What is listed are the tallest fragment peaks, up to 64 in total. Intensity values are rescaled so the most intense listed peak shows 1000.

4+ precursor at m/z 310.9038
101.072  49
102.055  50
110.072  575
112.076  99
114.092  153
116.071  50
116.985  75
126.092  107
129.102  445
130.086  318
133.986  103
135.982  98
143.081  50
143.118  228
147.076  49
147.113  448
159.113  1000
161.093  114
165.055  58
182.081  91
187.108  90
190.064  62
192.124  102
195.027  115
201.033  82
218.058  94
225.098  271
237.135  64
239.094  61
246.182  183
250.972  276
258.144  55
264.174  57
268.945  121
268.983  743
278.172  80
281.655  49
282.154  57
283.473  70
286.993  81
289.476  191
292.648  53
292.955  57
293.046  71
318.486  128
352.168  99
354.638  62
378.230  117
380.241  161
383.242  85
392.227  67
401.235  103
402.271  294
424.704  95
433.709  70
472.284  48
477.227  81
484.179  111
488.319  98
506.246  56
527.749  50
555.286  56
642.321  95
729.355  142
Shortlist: {"SVTSHSSGDHVK": 0.99}
Chemical formula: C50H81N17O20 | Calculated monoisotopic mass: 1239.5844 Da | Share of listed intensity explained: 50% | Cleavages seen: 9 of 11 | From protein: Inhibitor of Bruton tyrosine kinase (IBTK, Q9P2D0) | Residues: 1214-1225 | Stretches of unproven order: S1-V2, G8-D9
Peak assignments: H immonium (110.072), y1-H2O (129.102), y1-NH3 (130.086), y1 (147.113), a2 (159.113), b2 (187.108), y3^2 (192.124), internal-SH (225.098), internal-HV (237.135), y2 (246.182), y8^3 (289.476), y9^3 (318.486), y10^3 (352.168), y3 (383.242), y8-H2O^2 (424.704), y8^2 (433.709), y9^2 (477.227), y10^2 (527.749), y5 (555.286), y6 (642.321), y7 (729.355)

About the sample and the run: Sample origin: Homo sapiens. The sample: material: colorectal tissue, microdissected cells (FFPE); clinical group: normal mucosa. Digestion of the proteins employed trypsin. Fragment ions were generated by HCD.